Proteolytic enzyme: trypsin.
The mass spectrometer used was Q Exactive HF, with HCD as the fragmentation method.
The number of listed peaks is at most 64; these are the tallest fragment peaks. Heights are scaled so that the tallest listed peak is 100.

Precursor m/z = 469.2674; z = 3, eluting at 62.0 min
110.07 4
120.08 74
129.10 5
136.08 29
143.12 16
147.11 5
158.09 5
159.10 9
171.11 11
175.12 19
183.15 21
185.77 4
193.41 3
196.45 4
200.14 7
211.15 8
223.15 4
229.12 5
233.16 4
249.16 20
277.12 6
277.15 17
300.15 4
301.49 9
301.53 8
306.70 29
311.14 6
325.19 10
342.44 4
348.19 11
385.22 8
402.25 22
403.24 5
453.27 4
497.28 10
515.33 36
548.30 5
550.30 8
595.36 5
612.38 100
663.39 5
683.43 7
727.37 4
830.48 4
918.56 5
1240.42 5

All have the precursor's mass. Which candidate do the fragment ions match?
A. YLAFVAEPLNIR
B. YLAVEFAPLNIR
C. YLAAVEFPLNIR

Answer: B

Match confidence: very strong, 99%
Assigned peaks: imm F 120.08, imm Y 136.08, internal AV-CO 143.12, y1-NH3 158.09, internal AV 171.11, y1 175.12, internal PL-CO 183.15, internal PL 211.15, internal VE 229.12, a2 249.16, internal EF 277.12, b2 277.15, internal AVE 300.15, y5^2+ 306.70, internal PLN 325.19, b3 348.19, y3-NH3 385.22, y3 402.25, y4 515.33, y5-NH3 595.36, y5 612.38, y6 683.43, y7 830.48